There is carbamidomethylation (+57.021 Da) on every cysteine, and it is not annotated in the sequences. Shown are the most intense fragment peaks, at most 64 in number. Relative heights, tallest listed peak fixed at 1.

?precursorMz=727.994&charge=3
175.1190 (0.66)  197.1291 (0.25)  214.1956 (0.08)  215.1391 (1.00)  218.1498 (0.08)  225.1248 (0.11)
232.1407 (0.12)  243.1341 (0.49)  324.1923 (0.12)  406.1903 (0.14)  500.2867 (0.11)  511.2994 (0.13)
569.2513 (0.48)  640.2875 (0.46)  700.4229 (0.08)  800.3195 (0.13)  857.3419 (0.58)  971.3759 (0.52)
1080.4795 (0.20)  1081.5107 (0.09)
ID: ELVMIHCSQLNGCAYCAR
Confidence in the match: 90%
Chemical formula: C89H144N28O28S4; Theoretical neutral mass: 2180.9588 Da; Cleavages seen: 8 of 17; Measured neutral mass: 2180.960 Da
Fragment assignments: 175.1190 (y1) | 215.1391 (a2) | 225.1248 (b2-H2O) | 243.1341 (b2) | 324.1923 (b3-H2O) | 406.1903 (y3) | 569.2513 (y4) | 640.2875 (y5) | 800.3195 (y6) | 857.3419 (y7) | 971.3759 (y8)

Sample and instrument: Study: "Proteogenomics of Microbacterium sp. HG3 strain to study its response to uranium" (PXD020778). organism=Microbacterium sp. Protease: trypsin. MS instrument: Q Exactive HF.